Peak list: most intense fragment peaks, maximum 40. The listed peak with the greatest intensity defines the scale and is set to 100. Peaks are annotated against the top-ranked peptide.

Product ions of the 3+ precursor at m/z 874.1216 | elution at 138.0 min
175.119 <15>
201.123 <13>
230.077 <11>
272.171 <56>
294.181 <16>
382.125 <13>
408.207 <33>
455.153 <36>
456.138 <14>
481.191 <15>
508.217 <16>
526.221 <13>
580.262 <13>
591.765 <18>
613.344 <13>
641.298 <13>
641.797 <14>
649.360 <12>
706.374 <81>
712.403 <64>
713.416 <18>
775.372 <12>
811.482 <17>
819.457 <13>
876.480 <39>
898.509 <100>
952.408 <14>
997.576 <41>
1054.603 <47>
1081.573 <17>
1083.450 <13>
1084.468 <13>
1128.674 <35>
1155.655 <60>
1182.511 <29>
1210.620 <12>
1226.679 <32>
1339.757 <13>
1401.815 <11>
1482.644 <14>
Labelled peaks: 175.119 [y1 +R] | 272.171 [y2 +P] | 613.344 [y5 +NNI] | 712.403 [y6 +V] | 811.482 [y7 +V] | 898.509 [y8 +S] | 997.576 [y9 +V] | 1054.603 [y10 +G] | 1155.655 [y11 +T] | 1226.679 [y12 +A] | 1339.757 [y13 +L] | 1083.450 [b9] | 1182.511 [b10 +V] | 201.123 [a2] | 230.077 [int(ND)]
Possible peptides: {"EVFTMM(+15.99)NDVVVLATGVSVVNNIPR": 0.50, "EVFTM(+15.99)MNDVVVLATGVSVVNNIPR": 0.50}
Localization is not certain.

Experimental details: Sample conditions: organism: Bdellovibrio bacteriovorus; material: cells; extract: whole cell extract; method: Q Exactive, HCD, 120 min gradient. The digestion used trypsin. These are HCD spectra.